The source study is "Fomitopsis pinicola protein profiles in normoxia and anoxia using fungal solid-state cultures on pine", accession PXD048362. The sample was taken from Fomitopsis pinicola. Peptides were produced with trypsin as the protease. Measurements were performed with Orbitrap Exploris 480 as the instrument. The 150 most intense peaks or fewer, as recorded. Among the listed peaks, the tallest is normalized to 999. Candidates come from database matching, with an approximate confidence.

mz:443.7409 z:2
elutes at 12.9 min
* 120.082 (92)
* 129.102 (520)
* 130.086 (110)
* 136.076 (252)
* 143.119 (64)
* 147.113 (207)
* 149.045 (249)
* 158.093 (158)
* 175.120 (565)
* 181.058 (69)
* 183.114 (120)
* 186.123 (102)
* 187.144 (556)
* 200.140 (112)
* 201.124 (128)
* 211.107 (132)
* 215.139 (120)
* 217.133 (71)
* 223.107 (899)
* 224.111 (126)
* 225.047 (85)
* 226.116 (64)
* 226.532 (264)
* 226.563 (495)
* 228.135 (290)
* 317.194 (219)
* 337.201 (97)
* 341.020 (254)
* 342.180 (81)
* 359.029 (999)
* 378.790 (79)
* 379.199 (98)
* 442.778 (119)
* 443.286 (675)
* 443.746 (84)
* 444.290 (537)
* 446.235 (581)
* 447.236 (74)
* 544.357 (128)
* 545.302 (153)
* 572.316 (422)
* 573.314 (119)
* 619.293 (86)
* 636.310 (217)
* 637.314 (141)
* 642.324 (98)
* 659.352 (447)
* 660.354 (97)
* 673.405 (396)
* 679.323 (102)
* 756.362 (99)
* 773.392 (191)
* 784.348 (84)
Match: LNNVEAAR
ID confidence: secure, 99%
Modified residues: none
Precursor error: +0.5 ppm
Matched intensity: 27%
Bond coverage: 6 of 7
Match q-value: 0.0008
Observed mass: 885.467 Da
Order not fixed by the main ion series: none
Peaks accounted for: 158.093: y(1)-NH3, 175.120: y(1), 200.140: a(2), 211.107: b(2)-NH3, 228.135: b(2), 317.194: y(3), 342.180: b(3), 443.746: parent(2+), 446.235: y(4), 447.236: y(4) isotope, 545.302: y(5), 642.324: y(6)-NH3, 659.352: y(6), 660.354: y(6) isotope, 756.362: y(7)-NH3, 773.392: y(7)